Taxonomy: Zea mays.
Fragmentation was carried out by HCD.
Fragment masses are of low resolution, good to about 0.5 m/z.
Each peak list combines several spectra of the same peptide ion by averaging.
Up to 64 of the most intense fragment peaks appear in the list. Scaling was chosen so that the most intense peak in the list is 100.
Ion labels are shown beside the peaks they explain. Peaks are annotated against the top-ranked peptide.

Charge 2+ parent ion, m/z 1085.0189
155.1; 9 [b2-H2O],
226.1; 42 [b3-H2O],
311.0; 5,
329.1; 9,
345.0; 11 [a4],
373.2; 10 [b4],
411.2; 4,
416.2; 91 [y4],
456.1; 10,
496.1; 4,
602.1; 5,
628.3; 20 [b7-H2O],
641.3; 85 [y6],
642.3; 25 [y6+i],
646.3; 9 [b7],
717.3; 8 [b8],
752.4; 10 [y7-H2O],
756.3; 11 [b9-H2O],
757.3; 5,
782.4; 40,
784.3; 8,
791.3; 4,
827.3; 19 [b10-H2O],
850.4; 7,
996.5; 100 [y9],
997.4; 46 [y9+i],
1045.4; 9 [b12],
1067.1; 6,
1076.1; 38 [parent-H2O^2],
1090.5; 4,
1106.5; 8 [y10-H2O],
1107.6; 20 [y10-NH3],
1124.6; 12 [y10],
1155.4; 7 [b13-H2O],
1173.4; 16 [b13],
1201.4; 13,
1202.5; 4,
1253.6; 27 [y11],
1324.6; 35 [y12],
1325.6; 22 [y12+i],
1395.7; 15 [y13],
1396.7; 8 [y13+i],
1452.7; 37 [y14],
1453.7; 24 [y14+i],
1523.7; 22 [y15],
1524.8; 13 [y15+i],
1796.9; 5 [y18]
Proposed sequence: ATAEGSEAGAAEQPEEPKPATK
Confidence: 99%
Modifications: none
Formula: C90H145N25O37
Calculated mass: 2168.0233 Da
Intensity explained: 86%
Bond coverage: 10 of 21